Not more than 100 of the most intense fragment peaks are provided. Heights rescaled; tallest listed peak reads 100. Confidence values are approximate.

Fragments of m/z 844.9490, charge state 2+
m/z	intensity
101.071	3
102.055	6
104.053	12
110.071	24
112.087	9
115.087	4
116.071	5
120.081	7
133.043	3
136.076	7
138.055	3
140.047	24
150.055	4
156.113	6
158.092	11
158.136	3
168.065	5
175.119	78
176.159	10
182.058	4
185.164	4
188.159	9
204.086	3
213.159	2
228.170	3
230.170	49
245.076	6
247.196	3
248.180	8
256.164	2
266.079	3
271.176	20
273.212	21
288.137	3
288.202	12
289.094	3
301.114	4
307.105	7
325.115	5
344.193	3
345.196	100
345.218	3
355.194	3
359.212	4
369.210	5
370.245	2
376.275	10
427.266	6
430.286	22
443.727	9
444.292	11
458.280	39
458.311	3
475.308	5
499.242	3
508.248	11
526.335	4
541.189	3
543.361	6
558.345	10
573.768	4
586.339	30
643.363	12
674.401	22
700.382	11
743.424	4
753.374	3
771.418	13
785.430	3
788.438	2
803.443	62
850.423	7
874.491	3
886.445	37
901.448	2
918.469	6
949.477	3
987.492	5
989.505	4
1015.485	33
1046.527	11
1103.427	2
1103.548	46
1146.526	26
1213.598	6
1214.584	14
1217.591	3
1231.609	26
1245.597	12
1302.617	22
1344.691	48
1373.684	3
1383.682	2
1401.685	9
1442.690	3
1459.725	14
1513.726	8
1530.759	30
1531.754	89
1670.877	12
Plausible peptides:
1. [+229.1629]-DLGANLMDDGAVIR	0.99
Formula: C68[13C]4H122N19[15N]O24S; Precursor error: +4.0 ppm; Matched intensity: 45%; Bond coverage: 8 of 13; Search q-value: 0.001; Specificity: one end was not made by the enzyme
Peak assignments:
immonium M 104.053
immonium R-17 112.087
y1-17 158.092
y1 175.119
cleaved tag 230.170
y2-17 271.176
y2 288.202
b1 345.196
y3-17 370.245
a2 430.286
b2 458.280
y4 458.311
a4 558.345
b4 586.339
b5 700.382
y9 989.505
y10 1103.548
y12-18 1213.598
y12-17 1214.584
y12 1231.609
b11 1302.617
y13 1344.691
a12 1373.684
b12-18 1383.682
b12 1401.685

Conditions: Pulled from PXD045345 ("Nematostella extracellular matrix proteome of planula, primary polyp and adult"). The sample was taken from Nematostella vectensis. Recorded for this sample: material: decellularized mesoglea (extracellular matrix). The peptides come from proteins digested with trypsin. The measurements were made on Q Exactive.